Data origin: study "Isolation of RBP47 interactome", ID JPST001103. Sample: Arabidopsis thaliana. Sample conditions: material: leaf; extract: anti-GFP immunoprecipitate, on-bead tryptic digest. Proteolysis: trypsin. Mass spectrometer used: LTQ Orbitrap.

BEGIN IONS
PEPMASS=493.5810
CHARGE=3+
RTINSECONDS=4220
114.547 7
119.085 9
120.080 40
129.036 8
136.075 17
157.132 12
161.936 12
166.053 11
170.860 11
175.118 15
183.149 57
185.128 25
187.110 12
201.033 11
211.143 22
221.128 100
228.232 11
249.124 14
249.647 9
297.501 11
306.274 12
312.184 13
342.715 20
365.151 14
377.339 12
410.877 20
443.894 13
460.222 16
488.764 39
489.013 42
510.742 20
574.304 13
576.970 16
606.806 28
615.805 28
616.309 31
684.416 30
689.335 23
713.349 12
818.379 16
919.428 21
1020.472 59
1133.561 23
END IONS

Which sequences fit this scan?
TFPLTTEDYVHR
ID confidence: 0.99

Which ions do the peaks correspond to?
221.128 a2 | 1020.472 y8 | 183.149 internal-PL-CO | 120.080 immonium F | 616.309 y10²⁺+i | 615.805 y10²⁺ | 606.806 y10-H2O²⁺ | 1133.561 y9 | 689.335 y5 | 211.143 internal-PL | 919.428 y7 | 410.877 y10³⁺ | 510.742 y8²⁺ | 136.075 immonium Y | 818.379 y6 | 460.222 y7²⁺ | 175.118 y1 | 249.124 b2 | 574.304 y4 | 312.184 y2